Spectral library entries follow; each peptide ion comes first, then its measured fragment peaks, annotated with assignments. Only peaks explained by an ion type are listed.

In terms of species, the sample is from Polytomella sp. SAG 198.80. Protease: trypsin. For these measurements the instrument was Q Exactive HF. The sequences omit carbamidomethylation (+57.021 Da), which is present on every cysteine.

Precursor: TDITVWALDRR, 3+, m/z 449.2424
[159.091,12] (imm. W), [175.118,33] (y1+), [189.086,9] (a2+), [217.080,14] (b2+)
[312.157,11] (b3-H2O+), [331.218,24] (y2+), [387.198,8] (internal TVW), [408.725,43] (y6++)
[458.256,43] (y7++), [508.783,92] (y8++), [565.324,100] (y9++), [613.339,41] (y5-NH3+)
[622.836,19] (y10++), [799.421,64] (y6-NH3+)
Reliability: near certain

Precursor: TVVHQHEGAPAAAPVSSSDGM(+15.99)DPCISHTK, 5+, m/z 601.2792
[129.102,3] (y1-H2O+), [169.097,2] (internal AP), [240.134,5] (internal APA), [248.160,2] (y2+)
[311.170,2] (internal APAA), [385.219,3] (y3+), [421.712,11] (y7++), [444.718,8] (b8++)
[454.238,3] (y4-H2O+), [472.252,12] (y4+), [480.237,50] (b9++), [528.764,22] (b10++)
[564.282,86] (b11++), [581.249,3] (y10++), [635.320,55] (b13++), [682.286,6] (y12++)
[684.352,3] (b6-H2O+), [702.366,4] (b6+), [745.368,8] (y6+), [760.304,4] (y14-H2O++)
[769.314,22] (y14++), [824.408,13] (y7-H2O+), [842.418,100] (y7+), [867.372,7] (y16++)
[888.427,7] (b8+), [957.443,25] (y8+), [959.465,84] (b9+), [1097.508,11] (y10-CH4SO+)
Reliability: near certain

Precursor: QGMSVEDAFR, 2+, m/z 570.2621
[104.053,2] (imm. M), [120.081,1] (imm. F), [158.093,2] (a2+), [168.077,5] (b2-H2O+)
[175.119,5] (y1+), [186.088,2] (b2+), [299.117,2] (b3-H2O+), [300.101,8] (b3-NH3+)
[305.161,3] (y2-NH3+), [317.127,2] (b3+), [322.187,3] (y2+), [376.198,2] (y3-NH3+)
[387.133,5] (b4-NH3+), [393.225,29] (y3+), [431.179,1] (internal SVED), [485.217,2] (b5-H2O+)
[508.252,19] (y4+), [561.256,26] (prec-H2O++), [619.282,12] (y5-H2O+), [637.294,72] (y5+)
[729.288,9] (b7-H2O+), [736.361,43] (y6+), [805.378,7] (y7-H2O+), [823.394,100] (y7+)
[954.435,47] (y8+), [1011.452,41] (y9+)
Reliability: near certain